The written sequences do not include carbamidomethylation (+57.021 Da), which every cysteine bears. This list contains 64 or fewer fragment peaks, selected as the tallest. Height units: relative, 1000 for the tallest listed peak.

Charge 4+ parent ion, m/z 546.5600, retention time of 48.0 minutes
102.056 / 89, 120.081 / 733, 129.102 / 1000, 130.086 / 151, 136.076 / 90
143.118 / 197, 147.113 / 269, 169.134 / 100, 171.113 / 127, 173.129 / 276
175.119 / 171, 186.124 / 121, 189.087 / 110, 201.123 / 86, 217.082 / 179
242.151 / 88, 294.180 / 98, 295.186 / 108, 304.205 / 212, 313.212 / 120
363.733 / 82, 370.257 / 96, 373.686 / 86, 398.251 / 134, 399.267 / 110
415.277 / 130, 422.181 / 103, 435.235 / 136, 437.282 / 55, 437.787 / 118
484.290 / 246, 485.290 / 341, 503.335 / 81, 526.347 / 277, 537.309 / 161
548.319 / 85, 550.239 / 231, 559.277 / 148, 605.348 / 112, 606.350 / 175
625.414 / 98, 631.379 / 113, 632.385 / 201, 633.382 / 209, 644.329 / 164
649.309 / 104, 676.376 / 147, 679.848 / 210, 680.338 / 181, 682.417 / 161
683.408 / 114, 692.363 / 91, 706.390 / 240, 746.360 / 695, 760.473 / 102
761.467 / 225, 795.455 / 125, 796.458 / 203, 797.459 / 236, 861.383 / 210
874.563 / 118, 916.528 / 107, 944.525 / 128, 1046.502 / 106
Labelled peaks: y1 (175.119), y3 (422.181), y4 (550.239), y5 (649.309), y6 (746.360), y6^2 (373.686), y7 (861.383), y9 (1046.502), y10^2 (559.277), y12^2 (644.329), y13^2 (679.848), y20^3 (676.376), b4 (398.251), b5 (526.347), b6 (625.414), b6^2 (313.212), b7^2 (363.733), b6-18^2 (304.205), a4 (370.257), internal AGI (242.151)
Best match: RAGIKVTVAGLAGKDPVQCSR
ID confidence: very high
Other contenders: none in contention
Modifications: only the fixed ones; Formula: C92H163N31O28S; Theoretical neutral mass: 2182.2005 Da; Precursor mass error: +4.8 ppm; Intensity explained: 30%; Taxon: Homo sapiens; Residues whose order the peaks leave open: A2-I4, G10-L11, G13-K14, C19-S20

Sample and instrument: Taxon: Homo sapiens. Recorded for this sample: material: peripheral blood mononuclear cells; treatment: inflammatory stimulation plus dexamethasone; extract: cytoplasmic proteins. Enzyme used for proteolysis: trypsin. Fragmentation used: HCD.